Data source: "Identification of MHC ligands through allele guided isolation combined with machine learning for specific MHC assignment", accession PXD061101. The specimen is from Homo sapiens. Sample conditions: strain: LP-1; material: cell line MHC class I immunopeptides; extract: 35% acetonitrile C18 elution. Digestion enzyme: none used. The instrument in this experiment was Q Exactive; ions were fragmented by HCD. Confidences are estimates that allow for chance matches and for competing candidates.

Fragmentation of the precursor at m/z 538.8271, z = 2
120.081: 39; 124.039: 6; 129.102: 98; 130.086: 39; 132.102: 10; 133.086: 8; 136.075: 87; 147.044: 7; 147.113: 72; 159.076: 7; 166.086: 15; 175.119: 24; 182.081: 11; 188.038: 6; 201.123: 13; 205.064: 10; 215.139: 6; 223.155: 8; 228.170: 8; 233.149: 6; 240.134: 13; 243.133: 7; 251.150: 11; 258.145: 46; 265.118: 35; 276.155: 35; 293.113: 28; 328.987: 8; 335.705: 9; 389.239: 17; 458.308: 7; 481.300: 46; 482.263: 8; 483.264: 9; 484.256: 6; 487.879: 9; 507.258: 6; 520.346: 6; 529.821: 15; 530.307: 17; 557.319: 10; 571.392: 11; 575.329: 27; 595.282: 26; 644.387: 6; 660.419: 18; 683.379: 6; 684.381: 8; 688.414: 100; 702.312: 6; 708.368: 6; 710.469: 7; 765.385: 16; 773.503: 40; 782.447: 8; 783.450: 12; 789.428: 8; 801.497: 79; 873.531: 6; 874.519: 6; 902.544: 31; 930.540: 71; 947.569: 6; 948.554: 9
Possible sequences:
1. RVAFTLLEK - very high, 99%
Precursor error: +0.6 ppm | Intensity explained: 57% | Cleavages seen: 4 of 8 | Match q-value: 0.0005 | Source protein: Synaptobrevin homolog YKT6 (YKT6, O15498) | Location: 88-96 | Order taken from the database: R1-T5
Fragment matches:
120.081: 39 imm. F; 124.039: 6 none; 129.102: 98 y1-H2O; 130.086: 39 y1-NH3; 132.102: 10 none; 133.086: 8 none; 136.075: 87 none; 147.044: 7 none; 147.113: 72 y1; 159.076: 7 none; 166.086: 15 none; 175.119: 24 none; 182.081: 11 none; 188.038: 6 none; 201.123: 13 none; 205.064: 10 none; 215.139: 6 internal TL; 223.155: 8 none; 228.170: 8 none; 233.149: 6 none; 240.134: 13 none; 243.133: 7 internal LE; 251.150: 11 none; 258.145: 46 y2-H2O; 265.118: 35 none; 276.155: 35 y2; 293.113: 28 none; 328.987: 8 none; 335.705: 9 b6-H2O++; 389.239: 17 y3; 458.308: 7 none; 481.300: 46 none; 482.263: 8 none; 483.264: 9 none; 484.256: 6 none; 487.879: 9 none; 507.258: 6 none; 520.346: 6 none; 529.821: 15 precursor-H2O++; 530.307: 17 none; 557.319: 10 b5-H2O; 571.392: 11 none; 575.329: 27 b5; 595.282: 26 none; 644.387: 6 none; 660.419: 18 a6; 683.379: 6 none; 684.381: 8 none; 688.414: 100 b6; 702.312: 6 none; 708.368: 6 none; 710.469: 7 none; 765.385: 16 none; 773.503: 40 a7; 782.447: 8 none; 783.450: 12 none; 789.428: 8 none; 801.497: 79 b7; 873.531: 6 none; 874.519: 6 none; 902.544: 31 a8; 930.540: 71 b8; 947.569: 6 none; 948.554: 9 none